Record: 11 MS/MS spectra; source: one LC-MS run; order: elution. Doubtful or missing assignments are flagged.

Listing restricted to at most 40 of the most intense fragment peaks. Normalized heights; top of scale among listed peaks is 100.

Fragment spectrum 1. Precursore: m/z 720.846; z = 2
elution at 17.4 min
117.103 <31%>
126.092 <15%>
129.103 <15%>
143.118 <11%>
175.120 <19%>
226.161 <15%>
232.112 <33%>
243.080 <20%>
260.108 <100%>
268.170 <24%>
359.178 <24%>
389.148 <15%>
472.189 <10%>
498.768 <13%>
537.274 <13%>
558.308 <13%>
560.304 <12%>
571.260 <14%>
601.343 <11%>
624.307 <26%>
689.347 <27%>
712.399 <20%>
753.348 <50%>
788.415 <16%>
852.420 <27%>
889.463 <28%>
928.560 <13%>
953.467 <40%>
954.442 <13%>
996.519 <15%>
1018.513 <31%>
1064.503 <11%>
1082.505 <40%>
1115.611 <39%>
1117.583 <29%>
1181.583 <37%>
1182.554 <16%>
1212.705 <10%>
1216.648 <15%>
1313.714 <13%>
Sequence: unknown
Precursor neutral mass: 1439.677 Da

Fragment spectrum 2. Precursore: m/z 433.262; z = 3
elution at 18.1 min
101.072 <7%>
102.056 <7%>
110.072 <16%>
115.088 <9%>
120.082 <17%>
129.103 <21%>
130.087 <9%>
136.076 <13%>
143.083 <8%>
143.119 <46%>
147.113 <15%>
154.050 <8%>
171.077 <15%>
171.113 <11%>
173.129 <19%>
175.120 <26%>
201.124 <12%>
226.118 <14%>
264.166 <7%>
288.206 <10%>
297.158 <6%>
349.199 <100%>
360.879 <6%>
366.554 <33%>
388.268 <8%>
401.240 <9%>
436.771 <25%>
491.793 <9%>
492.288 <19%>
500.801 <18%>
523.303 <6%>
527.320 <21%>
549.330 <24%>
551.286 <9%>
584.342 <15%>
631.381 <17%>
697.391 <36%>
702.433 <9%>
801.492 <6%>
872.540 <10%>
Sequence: LSPQAVNSIAK[Methyl]R (fairly confident)
Precursor neutral mass: 1296.764 Da
Assigned peaks: 101.072 [immonium Q]; 173.129 [a2+]; 175.120 [y1+]; 201.124 [b2+]; 297.158 [internal-PQA]; 366.554 [y10+++]; 388.268 [y3+]; 436.771 [y8++]; 491.793 [y9-H2O++]; 492.288 [y9-NH3++]; 500.801 [y9++]; 549.330 [y10++]; 702.433 [y6+]; 801.492 [y7+]; 872.540 [y8+]

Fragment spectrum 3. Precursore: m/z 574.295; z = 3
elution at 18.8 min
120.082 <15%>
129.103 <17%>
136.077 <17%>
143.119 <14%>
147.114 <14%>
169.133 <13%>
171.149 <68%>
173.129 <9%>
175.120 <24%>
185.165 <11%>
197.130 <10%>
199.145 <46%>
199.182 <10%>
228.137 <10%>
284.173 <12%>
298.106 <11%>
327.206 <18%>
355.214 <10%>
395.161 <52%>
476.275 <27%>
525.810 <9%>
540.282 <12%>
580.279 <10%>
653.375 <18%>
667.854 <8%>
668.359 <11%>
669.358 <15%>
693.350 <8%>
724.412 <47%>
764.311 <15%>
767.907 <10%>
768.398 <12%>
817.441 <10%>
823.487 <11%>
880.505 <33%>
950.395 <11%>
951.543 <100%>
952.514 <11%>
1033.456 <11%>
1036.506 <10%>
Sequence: ADSLQK[Dimethyl]NQDLEFER (doubtful)
Precursor neutral mass: 1719.863 Da
Assigned peaks: 120.082 [immonium F]; 175.120 [y1+]; 580.279 [y4+]; 693.350 [y5+]; 767.907 [y12++]; 768.398 [b7-NH3+]; 1033.456 [y8-NH3+]

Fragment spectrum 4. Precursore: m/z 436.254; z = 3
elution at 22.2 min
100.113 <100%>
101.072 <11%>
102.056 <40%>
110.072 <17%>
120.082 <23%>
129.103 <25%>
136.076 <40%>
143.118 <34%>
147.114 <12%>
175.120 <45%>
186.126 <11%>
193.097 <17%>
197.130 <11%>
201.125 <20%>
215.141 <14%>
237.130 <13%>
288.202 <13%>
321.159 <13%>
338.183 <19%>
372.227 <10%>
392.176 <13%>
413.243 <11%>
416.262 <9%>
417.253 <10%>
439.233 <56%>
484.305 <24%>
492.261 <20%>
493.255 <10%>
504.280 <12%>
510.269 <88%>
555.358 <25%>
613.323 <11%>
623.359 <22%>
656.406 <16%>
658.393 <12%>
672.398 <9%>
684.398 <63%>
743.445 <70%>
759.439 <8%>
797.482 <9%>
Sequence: VK[Methyl]LEAEIATYR (tentative); else VKLE[Methyl]AEIATYR (doubtful)
Precursor neutral mass: 1305.740 Da
Assigned peaks, assuming the first: 102.056 [immonium E]; 136.076 [immonium Y]; 175.120 [y1+]; 321.159 [y2-NH3+]; 338.183 [y2+]; 439.233 [y3+]; 492.261 [y4-H2O+]; 510.269 [y4+]; 555.358 [b5+]; 623.359 [y5+]; 656.406 [a6+]; 684.398 [b6+]; 797.482 [b7+]

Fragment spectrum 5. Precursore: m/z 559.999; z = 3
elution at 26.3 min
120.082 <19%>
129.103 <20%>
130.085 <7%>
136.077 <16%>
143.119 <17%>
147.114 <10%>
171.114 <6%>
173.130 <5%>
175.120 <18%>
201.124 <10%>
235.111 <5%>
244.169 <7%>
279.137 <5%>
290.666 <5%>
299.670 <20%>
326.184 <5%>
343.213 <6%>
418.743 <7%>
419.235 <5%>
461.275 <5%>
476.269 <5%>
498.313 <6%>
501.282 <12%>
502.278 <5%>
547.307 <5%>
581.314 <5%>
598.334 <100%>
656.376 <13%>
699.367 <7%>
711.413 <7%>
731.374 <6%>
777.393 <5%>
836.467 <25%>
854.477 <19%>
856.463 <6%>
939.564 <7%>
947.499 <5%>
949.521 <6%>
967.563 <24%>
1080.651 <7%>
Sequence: K[Methyl]GQGLTGPTLLPGTPAR (fairly confident)
Precursor neutral mass: 1676.975 Da
Assigned peaks: 143.119 [internal-GL-CO]; 171.114 [internal-GL]; 175.120 [y1+]; 290.666 [y6-H2O++]; 299.670 [y6++]; 326.184 [y3-NH3+]; 343.213 [y3+]; 418.743 [b9-H2O++]; 419.235 [b9-NH3++]; 498.313 [b5+]; 501.282 [y5+]; 581.314 [y6-NH3+]; 598.334 [y6+]; 656.376 [b7+]; 711.413 [y7+]; 836.467 [b9-H2O+]; 854.477 [b9+]; 939.564 [a10+]; 967.563 [b10+]; 1080.651 [b11+]

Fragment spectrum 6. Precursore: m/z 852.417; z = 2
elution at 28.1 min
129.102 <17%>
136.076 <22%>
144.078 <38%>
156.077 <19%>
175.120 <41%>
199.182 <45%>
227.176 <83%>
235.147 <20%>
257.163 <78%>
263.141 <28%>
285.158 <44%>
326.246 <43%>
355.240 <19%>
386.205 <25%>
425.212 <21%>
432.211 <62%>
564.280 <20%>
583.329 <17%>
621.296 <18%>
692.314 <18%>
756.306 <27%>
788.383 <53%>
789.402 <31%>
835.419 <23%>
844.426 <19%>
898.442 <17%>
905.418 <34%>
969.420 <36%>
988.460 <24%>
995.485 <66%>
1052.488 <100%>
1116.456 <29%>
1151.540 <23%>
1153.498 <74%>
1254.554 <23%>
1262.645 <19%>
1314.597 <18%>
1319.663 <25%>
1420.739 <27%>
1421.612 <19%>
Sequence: LIVYVM[Oxidation]GGVAM[Dioxidation]SEMR (doubtful); else LIVYVM[Oxidation]GGVAMSEM[Dioxidation]R (doubtful)
Precursor neutral mass: 1702.819 Da
Assigned peaks, assuming the first: 136.076 [immonium Y]; 175.120 [y1+]; 199.182 [a2+]; 227.176 [b2+]; 285.158 [internal-GGVA]; 326.246 [b3+]; 756.306 [y6+]; 969.420 [y9+]; 1116.456 [y10+]; 1314.597 [y12-CH4SO+]

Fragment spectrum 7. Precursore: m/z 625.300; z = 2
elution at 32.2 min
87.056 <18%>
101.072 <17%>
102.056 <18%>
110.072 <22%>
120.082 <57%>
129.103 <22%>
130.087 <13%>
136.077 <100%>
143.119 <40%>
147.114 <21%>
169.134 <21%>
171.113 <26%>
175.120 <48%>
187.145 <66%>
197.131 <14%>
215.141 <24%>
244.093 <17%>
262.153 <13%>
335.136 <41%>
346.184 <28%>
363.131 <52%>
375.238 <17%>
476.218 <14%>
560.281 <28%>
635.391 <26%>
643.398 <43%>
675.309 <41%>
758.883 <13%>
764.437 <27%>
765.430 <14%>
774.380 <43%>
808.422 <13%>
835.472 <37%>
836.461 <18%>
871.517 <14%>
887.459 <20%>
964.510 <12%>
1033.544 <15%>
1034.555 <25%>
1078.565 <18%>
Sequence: [Formyl]-GNYLVDVDGNR (fairly confident)
Precursor neutral mass: 1248.585 Da
Assigned peaks: 87.056 [immonium N]; 136.077 [immonium Y]; 175.120 [y1+]; 335.136 [a3+]; 346.184 [y3+]; 363.131 [b3+]; 476.218 [b4+]; 560.281 [y5+]; 675.309 [y6+]; 774.380 [y7+]; 887.459 [y8+]

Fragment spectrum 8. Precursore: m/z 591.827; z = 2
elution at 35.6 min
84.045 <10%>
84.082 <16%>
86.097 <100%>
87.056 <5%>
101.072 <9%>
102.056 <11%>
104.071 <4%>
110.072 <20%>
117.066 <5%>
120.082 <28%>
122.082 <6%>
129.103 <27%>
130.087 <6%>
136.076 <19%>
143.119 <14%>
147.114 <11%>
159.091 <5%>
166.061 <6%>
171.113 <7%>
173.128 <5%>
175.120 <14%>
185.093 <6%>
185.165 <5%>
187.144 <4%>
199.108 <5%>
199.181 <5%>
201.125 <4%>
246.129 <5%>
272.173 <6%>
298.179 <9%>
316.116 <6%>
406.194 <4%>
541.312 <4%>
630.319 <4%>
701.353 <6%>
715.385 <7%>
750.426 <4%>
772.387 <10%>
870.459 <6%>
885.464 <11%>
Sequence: [Formyl]-AVVLAANHFGR (leaning)
Precursor neutral mass: 1181.639 Da
Assigned peaks: 86.097 [immonium L/I]; 87.056 [immonium N]; 110.072 [immonium H]; 120.082 [immonium F]; 171.113 [a2+]; 175.120 [y1+]; 199.108 [b2+]; 298.179 [b3+]; 630.319 [y5+]; 701.353 [y6+]; 772.387 [y7+]; 885.464 [y8+]

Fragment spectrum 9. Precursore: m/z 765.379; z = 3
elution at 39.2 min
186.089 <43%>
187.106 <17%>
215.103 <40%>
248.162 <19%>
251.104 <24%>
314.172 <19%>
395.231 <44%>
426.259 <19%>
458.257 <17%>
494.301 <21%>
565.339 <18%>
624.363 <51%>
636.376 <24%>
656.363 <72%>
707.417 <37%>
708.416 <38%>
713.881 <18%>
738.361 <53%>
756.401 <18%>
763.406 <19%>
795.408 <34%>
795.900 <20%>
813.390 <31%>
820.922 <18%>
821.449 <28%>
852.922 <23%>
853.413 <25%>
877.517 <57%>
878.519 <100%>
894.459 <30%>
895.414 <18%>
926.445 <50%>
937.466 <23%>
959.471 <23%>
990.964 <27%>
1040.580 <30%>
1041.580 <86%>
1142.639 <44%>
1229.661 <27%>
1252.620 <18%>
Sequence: VDVEFDYDGPLMK[Methyl]TEVP[Oxidation]GPR (doubtful); else VDVEFDYDGPLM[Oxidation]K[Methyl]TEVPGPR (doubtful)
Precursor neutral mass: 2293.115 Da
Assigned peaks, assuming the first: 187.106 [a2+]; 215.103 [b2+]; 314.172 [b3+]; 656.363 [y12++]; 713.881 [y13++]; 795.408 [y14++]; 852.922 [y15++]; 926.445 [y16++]; 990.964 [y17++]

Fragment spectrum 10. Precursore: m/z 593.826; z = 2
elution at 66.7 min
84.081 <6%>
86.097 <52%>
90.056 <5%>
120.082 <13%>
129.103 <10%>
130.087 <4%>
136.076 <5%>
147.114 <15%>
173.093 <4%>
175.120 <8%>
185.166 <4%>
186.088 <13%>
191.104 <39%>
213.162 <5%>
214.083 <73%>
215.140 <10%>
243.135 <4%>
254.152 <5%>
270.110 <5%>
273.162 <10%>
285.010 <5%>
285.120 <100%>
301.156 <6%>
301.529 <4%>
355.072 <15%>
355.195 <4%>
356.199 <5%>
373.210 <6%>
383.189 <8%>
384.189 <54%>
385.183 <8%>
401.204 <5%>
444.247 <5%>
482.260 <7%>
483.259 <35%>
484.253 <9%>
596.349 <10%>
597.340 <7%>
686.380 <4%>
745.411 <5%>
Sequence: [Formyl]-GGAAVVLEGTLTA (fairly confident)
Precursor neutral mass: 1185.637 Da
Assigned peaks: 86.097 [immonium L/I]; 90.056 [y1+]; 173.093 [y2-H2O+]; 185.166 [internal-VL-CO]; 186.088 [a3+]; 191.104 [y2+]; 213.162 [internal-VL]; 214.083 [b3+]; 215.140 [internal-TL]; 243.135 [internal-LE]; 285.120 [b4+]; 373.210 [internal-GTLT]; 384.189 [b5+]; 401.204 [internal-LEGT]; 444.247 [y5-H2O+]; 483.259 [b6+]; 596.349 [b7+]; 686.380 [y7-H2O+]

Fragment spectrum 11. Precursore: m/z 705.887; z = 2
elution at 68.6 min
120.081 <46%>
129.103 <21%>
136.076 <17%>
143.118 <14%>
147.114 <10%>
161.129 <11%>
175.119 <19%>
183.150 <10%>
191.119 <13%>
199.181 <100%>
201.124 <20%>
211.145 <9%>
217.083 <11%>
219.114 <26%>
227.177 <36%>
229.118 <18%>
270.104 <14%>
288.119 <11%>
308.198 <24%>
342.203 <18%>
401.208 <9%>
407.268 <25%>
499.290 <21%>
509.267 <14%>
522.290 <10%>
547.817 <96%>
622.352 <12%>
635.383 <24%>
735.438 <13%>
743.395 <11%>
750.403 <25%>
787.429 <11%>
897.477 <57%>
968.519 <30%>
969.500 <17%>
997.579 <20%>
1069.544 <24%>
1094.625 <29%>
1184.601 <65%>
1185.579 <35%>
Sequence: no reliable match
Precursor neutral mass: 1409.759 Da

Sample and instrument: Organism(s): Homo sapiens. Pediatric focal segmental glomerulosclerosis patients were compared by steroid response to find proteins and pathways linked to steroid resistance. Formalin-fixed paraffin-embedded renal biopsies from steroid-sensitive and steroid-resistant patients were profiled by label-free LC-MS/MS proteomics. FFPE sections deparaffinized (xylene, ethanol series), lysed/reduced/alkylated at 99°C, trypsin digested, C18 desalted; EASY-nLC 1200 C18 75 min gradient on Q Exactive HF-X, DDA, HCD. Recorded for this sample: material: kidney biopsy, formalin-fixed paraffin-embedded; clinical group: focal segmental glomerulosclerosis (children). The protease here was trypsin. Fragmentation was done with HCD.